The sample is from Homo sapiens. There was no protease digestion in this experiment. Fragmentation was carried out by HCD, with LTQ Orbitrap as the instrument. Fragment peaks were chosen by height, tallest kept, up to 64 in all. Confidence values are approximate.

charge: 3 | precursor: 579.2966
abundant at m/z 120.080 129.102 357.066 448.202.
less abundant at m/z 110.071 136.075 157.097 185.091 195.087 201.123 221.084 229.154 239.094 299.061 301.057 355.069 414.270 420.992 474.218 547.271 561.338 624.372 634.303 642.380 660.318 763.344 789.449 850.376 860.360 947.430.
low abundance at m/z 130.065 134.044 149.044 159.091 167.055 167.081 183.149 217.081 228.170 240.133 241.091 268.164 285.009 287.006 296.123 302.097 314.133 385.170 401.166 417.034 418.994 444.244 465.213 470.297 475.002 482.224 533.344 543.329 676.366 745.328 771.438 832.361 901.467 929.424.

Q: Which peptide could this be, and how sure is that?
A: DIKLTAFPSESVKEGD 0.99

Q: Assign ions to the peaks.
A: imm. F 120.080, y1 134.044, a2 201.123, int PSE-H2O 296.123, y3-H2O 302.097, int PSE 314.133, int PSES 401.166, int KLTA 414.270, int ESVK 444.244, y4 448.202, y9-H2O^2 465.213, b4 470.297, y9^2 474.218, y5 547.271, b6-H2O 624.372, y6 634.303, b6 642.380, y7-H2O 745.328, y7 763.344, b7-H2O 771.438, b7 789.449, y8-H2O 832.361, y8 850.376, y9-H2O 929.424, y9 947.430

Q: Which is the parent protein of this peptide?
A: Vascular cell adhesion protein 1 (VCAM1, P19320), residues 602 to 617.

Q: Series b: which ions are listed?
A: b4, b6 and b7.

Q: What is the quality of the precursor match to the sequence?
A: The calculated m/z equals 579.2965; accordingly, the error equals +0.2 ppm.